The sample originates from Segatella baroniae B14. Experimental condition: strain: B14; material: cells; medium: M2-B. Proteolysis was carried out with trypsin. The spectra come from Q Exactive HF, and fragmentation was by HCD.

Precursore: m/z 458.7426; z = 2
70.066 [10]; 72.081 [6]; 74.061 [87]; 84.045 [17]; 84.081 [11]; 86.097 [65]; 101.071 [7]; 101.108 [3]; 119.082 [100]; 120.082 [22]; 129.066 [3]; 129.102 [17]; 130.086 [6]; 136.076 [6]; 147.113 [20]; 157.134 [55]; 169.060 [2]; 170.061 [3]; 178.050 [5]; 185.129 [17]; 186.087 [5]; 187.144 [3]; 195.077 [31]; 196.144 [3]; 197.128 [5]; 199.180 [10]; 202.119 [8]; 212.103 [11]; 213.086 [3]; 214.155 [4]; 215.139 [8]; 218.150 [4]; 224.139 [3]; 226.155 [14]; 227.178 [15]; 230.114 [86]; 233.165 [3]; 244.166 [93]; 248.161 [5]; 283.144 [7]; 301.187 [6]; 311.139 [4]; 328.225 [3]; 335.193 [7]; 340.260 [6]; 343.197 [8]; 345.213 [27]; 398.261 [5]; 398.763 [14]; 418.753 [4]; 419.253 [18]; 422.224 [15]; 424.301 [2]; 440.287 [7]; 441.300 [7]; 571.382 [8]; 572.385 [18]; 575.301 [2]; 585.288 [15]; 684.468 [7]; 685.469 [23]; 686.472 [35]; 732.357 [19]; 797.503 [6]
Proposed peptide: ALFYSSTK (0.99)
PTMs: none
Molecular formula: C43H65N9O13
Precursor mass error: +0.5 ppm
Explained intensity: 35%
Backbone bonds with an ion: 6 of 7
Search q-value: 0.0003
Species: Segatella baroniae
Stretches of unproven order: A1-L2
Annotated peaks: imm(T) at 74.061, imm(K-NH3) at 84.081, imm(L/I) at 86.097, imm(K) at 101.108, imm(F) at 120.082, y1-H2O at 129.102, y1-NH3 at 130.086, imm(Y) at 136.076, y1 at 147.113, a2 at 157.134, b2 at 185.129, y2 at 248.161, y3 at 335.193, y4 at 422.224, y5 at 585.288, y6 at 732.357
Probable second peptide in the scan: TQIIITPK/2 at m/z 457.29, with b2 at 230.114, y2 at 244.166, b3 at 343.197, y3 at 345.213, y5 at 571.382, y6 at 684.468